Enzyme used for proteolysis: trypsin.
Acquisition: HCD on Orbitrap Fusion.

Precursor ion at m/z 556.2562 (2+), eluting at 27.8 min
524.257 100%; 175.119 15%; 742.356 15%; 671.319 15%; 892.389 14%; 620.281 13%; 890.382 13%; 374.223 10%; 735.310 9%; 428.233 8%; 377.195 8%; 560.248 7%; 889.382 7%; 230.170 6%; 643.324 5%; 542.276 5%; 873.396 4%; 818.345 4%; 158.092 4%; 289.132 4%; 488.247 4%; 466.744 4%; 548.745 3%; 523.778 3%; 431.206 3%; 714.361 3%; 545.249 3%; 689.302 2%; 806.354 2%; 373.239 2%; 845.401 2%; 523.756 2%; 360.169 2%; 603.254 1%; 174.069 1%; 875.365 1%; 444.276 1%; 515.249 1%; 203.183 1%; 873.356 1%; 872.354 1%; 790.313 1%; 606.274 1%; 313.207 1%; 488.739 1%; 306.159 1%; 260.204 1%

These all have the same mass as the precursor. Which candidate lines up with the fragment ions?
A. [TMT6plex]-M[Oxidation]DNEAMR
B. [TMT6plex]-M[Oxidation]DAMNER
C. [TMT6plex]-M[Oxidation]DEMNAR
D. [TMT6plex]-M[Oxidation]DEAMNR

Answer: A

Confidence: 99%
Annotation:
y1-NH3	158.09
y1	175.12
intact tag	230.17
y2-NH3	289.13
y2	306.16
y3-NH3	360.17
y3	377.20
b2-CH4SO	428.23
p-CH4SO²⁺	524.26
b3-CH4SO	542.28
y5-NH3	603.25
b3	606.27
y5	620.28
b4-CH4SO	671.32
b4	735.31
b5-CH4SO	742.36
b5	806.35
b6-CH4SO	873.40